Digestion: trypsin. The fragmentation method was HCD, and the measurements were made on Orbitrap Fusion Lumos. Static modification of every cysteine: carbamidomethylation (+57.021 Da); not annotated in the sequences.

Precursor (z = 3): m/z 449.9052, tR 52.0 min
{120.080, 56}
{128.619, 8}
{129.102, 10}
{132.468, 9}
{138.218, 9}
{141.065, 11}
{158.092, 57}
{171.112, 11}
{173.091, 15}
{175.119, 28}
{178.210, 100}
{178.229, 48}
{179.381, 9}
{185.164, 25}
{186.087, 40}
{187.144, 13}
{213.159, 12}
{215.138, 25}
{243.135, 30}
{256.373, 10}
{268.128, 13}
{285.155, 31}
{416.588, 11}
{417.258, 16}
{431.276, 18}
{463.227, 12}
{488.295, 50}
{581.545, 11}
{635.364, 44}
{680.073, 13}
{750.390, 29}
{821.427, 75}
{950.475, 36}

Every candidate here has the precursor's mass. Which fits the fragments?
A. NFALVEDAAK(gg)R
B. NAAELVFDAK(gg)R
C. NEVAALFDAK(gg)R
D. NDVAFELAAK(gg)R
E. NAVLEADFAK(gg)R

Answer: E (NAVLEADFAK(gg)R).

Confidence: 0.99
Ion assignments:
mz,ion
120.080,Imm-F
158.092,a2
171.112,int(AV)
175.119,y1
185.164,int(VL-28)
186.087,b2
213.159,int(VL)
215.138,int(LE-28)
243.135,int(LE)
268.128,b3-17
285.155,b3
417.258,y2
488.295,y3
635.364,y4
750.390,y5
821.427,y6
950.475,y7